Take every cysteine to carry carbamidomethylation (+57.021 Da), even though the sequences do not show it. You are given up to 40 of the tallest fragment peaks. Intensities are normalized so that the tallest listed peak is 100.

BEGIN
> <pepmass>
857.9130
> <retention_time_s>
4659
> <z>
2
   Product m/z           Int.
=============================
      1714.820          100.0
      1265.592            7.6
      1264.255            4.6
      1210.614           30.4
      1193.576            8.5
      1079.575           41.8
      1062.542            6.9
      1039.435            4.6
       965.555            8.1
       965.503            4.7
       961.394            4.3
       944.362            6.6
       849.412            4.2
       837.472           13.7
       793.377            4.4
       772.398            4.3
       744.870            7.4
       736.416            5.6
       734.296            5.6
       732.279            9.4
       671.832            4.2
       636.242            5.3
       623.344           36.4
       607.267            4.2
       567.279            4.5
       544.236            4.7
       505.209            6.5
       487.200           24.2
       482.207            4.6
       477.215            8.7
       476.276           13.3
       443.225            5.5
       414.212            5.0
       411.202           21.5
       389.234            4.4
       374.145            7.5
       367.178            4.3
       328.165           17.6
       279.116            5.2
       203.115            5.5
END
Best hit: EPFMMNQTLFSELK 0.99
Modified residues: none
Chemical formula: C77H119N17O23S2
Calculated monoisotopic mass: 1713.8106 Da
Mass error: +0.5 ppm
Share of listed intensity explained: 72%
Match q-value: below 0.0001
Order not shown by the fragments: F3-M4, N6-Q7, E12-K14
Peak identities: 1714.820 (precursor) | 1079.575 (y9) | 623.344 (y5) | 1210.614 (y10) | 487.200 (b4-18) | 837.472 (y7) | 476.276 (y4) | 732.279 (b6-18) | 477.215 (a4) | 1193.576 (y10-17) | 744.870 (y12^2) | 1062.542 (y9-17) | 505.209 (b4) | 736.416 (y6) | 636.242 (b5) | 279.116 (internal FM) | 389.234 (y3) | 793.377 (y13^2) | 961.394 (b8-18) | 849.412 (precursor-17^2)

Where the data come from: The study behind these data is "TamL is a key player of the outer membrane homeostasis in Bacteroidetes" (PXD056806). The sample was obtained from Flavobacterium johnsoniae. Conditions of this sample: medium: CYE medium. Digestion: trypsin. Spectra were acquired on timsTOF Pro.